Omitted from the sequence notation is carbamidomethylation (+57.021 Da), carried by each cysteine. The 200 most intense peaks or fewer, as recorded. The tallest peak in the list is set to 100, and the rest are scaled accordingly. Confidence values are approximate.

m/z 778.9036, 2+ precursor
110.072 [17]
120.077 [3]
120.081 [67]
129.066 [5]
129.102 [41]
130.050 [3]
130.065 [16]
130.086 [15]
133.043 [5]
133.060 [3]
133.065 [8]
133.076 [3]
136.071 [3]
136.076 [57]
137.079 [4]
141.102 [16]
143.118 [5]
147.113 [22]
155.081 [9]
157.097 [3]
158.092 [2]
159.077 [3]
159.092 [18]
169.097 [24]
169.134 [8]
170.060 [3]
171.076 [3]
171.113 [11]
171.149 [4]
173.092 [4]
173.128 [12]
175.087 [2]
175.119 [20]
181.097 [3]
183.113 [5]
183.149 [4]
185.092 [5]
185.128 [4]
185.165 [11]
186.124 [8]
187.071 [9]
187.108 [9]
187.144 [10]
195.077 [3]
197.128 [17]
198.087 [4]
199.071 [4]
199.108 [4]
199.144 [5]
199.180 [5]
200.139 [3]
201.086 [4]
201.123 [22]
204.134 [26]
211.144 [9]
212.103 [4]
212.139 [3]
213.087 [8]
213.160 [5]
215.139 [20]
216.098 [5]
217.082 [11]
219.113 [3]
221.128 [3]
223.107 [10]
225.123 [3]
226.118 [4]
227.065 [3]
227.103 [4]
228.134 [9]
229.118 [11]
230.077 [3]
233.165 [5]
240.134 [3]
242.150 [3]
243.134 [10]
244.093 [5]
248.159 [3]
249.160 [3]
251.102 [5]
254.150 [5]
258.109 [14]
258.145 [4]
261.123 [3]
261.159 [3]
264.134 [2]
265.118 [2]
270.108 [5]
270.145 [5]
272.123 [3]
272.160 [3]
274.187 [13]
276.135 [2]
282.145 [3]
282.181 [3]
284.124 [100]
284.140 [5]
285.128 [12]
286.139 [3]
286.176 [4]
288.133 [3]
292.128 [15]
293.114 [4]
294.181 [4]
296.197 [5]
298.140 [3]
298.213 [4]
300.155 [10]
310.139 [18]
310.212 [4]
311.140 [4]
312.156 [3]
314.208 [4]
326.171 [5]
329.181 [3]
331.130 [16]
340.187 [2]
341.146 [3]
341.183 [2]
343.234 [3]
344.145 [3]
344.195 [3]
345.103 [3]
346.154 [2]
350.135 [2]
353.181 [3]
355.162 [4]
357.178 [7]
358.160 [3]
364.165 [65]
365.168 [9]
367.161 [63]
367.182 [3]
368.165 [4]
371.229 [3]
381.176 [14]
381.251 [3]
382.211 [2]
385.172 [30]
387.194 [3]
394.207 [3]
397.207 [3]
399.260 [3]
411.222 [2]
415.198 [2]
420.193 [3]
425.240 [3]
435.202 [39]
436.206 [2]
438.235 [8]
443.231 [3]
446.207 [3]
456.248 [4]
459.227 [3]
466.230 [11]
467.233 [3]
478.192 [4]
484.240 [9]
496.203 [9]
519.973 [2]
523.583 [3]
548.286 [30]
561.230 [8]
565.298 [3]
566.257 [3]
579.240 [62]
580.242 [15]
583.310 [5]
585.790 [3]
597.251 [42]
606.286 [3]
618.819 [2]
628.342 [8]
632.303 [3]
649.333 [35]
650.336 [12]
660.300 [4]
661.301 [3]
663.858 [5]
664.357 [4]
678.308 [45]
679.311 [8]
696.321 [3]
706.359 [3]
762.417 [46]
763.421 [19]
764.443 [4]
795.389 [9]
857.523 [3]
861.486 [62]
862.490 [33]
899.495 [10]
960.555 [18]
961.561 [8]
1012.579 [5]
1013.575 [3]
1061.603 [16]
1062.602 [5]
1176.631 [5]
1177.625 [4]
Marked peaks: y1-H2O+ (129.10); y1-NH3+ (130.09); imm. C(cam) (133.04); y1+ (147.11); a2+ (185.09); y2-H2O+ (186.12); y2-NH3+ (187.11); b2-H2O+ (195.08); y2+ (204.13); b2+ (213.09); int(TPA) (270.15); a3+ (282.15); int(PAD) (284.12); int(PAD) iso1 (285.13); int(TLA) (286.18); b3-H2O+ (292.13); b3-NH3+ (293.11); int(VLT-H2O) (296.20); b3+ (310.14); b3+ iso1 (311.14); int(VLT) (314.21); y3-H2O+ (346.15); a4+ (353.18); y3+ (364.17); y3+ iso1 (365.17); b4+ (381.18); int(TPAD) (385.17); int(LTLA) (399.26); y4+ (435.20); y4+ iso1 (436.21); int(TLAC) (446.21); b5-H2O+ (478.19); int(PADTV) (484.24); b5+ (496.20); y5+ (548.29); b6-H2O+ (579.24); b6-H2O+ iso1 (580.24); int(PADTVV) (583.31); b6+ (597.25); y6-NH3+ (632.30); y6+ (649.33); y6+ iso1 (650.34); y13-H2O++ (663.86); y13-H2O++ iso1 (664.36); b7-H2O+ (678.31); b7-H2O+ iso1 (679.31); b7+ (696.32); y7+ (762.42); y7+ iso1 (763.42); b8+ (795.39); y8+ (861.49); y8+ iso1 (862.49); y9+ (960.56); y9+ iso1 (961.56); y10+ (1061.60); y10+ iso1 (1062.60); y11+ (1176.63); y11+ iso1 (1177.63)
ID: (-17.03)-QTPADTVVLTLACGK [very strong]
Chemical formula: C67H113N17O23S | Precursor mass error: +0.7 ppm | Intensity explained: 51% | Backbone bonds with an ion: 13 of 14 | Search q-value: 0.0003 | Observed mass: 1555.793 Da | Order not shown by the fragments: Q1-T2

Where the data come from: Digestion: trypsin. Recorded with HCD fragmentation (instrument: Q Exactive).